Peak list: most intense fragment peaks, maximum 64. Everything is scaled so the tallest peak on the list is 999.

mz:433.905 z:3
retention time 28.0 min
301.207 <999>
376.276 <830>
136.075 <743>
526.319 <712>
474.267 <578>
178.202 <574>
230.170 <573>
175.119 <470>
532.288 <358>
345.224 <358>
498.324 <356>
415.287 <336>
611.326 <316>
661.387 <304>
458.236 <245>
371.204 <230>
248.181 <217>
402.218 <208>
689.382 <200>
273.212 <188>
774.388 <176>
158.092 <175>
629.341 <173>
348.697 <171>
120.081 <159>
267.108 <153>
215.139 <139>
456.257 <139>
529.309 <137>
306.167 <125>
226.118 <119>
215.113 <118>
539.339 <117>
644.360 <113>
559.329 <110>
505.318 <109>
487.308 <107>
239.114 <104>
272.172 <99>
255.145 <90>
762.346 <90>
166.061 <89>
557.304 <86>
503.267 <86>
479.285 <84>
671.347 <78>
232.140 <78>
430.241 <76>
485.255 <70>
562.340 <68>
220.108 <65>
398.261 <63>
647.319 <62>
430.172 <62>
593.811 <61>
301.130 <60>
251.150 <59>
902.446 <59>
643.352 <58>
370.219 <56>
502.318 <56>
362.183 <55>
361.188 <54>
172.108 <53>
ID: [+229.1629]-APQYHEIGR, probability 99%
Modifications: a TMT 6/10/11-plex tag on the N-terminus; Elemental formula: C55[13C]4H91N16[15N]O16; Share of listed intensity explained: 55%; Bonds covered: 8 of 8; Order taken from the database: none
Marked peaks:
- Y immonium, 136.075
- y1-NH3, 158.092
- y1, 175.119
- y2-NH3, 215.113
- internal-PQ, 226.118
- tag ion, 230.170
- y2, 232.140
- internal-HE-CO, 239.114
- internal-HE, 267.108
- a1, 273.212
- internal-YH, 301.130
- b1, 301.207
- y5²⁺, 306.167
- y3, 345.224
- b2, 398.261
- internal-YHE, 430.172
- y4-H2O, 456.257
- y4, 474.267
- a3, 498.324
- b3, 526.319
- y5, 611.326
- a4, 661.387
- b4, 689.382
- y6, 774.388
- y7, 902.446

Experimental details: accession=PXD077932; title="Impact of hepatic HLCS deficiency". Biological source: Mus musculus. Sample conditions: run type: fraction series; material: liver; genotype: Hlcs floxed; time: 24 h fasted; tmt mix: eGFP-injected control and iCre-injected Hlcs liver knockout; fraction: 19. The digest was prepared with trypsin. The instrument was Orbitrap Fusion Lumos, and the fragmentation method was HCD.